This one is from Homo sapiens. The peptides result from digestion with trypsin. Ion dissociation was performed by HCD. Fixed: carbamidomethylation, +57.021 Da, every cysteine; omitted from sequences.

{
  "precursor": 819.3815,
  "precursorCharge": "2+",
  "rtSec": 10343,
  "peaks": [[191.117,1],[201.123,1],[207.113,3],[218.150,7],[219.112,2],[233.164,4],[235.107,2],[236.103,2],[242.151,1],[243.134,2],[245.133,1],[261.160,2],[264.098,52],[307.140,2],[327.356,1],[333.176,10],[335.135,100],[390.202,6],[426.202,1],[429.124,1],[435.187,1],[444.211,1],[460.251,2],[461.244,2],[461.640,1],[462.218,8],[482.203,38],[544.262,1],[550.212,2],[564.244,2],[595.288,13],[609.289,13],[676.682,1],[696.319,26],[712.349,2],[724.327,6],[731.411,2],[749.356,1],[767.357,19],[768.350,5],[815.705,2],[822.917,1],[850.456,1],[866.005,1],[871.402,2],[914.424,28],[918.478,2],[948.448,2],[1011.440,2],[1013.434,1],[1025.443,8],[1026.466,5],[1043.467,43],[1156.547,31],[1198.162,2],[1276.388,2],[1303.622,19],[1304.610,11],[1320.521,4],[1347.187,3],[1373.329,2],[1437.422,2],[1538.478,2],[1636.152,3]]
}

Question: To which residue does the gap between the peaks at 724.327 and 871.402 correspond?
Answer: The residue matching the gap of 147.075 is phenylalanine (F), residue mass 147.068.

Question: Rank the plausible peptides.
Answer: [+43.0058]-GYAFIEFASFEDAK 0.99

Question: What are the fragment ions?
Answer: 218.150 y2 | 333.176 y3 | 462.218 y4 | 609.289 y5 | 696.319 y6 | 767.357 y7 | 914.424 y8 | 1043.467 y9 | 1156.547 y10 | 1303.622 y11 | 264.098 b2 | 335.135 b3 | 482.203 b4 | 595.288 b5 | 724.327 b6 | 871.402 b7 | 201.123 y2-NH3 | 444.211 y4-H2O | 236.103 a2 | 307.140 a3 | 191.117 internal-AF-CO | 207.113 internal-YA-CO | 219.112 internal-AF | 233.164 internal-FI-CO | 235.107 internal-YA | 243.134 internal-IE | 261.160 internal-FI | 390.202 internal-FIE | 435.187 internal-EFAS

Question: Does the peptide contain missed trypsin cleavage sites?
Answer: None were missed.

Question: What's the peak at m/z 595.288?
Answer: The peak at m/z 595.288 comes from b5, that is, the first 5 residues (GYAFI), charge 1+.